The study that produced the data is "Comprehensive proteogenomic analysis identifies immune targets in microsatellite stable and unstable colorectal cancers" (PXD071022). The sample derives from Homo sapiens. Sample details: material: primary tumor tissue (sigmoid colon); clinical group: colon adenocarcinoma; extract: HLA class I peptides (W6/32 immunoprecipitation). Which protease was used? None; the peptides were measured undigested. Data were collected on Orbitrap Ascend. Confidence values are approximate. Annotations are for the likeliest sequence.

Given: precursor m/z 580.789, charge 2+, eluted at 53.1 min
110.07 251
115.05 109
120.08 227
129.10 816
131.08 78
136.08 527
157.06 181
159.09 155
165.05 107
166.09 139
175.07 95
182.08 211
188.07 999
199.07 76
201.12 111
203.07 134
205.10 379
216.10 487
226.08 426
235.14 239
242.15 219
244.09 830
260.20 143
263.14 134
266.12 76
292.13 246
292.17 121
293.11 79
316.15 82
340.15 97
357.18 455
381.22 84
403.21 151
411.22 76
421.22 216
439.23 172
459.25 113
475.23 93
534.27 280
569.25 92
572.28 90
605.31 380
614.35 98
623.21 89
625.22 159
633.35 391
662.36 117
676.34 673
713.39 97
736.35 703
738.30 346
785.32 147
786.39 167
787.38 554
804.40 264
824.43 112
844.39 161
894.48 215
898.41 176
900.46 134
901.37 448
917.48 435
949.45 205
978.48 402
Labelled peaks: y1 205.10, y2 292.13, y4 534.27, y5 605.31, y6 676.34, y7 804.40, y8 917.48, y8^2+ 459.25, b2 244.09, b3 357.18, y7-H2O 786.39, y7-NH3 787.38, y8-NH3 900.46, b2-H2O 226.08, b3-NH3 340.15, a2 216.10, immonium W 159.09
ID: NEIQAAKNSW [almost certain, 99%]
Elemental formula: C50H77N15O17
Cleavages seen: 7 of 9
From protein: Rab GTPase-activating protein 1-like, isoform 10 (RABGAP1L, B7ZAP0)
Residues: 214-223
Order not shown by the fragments: N1-E2, K7-N8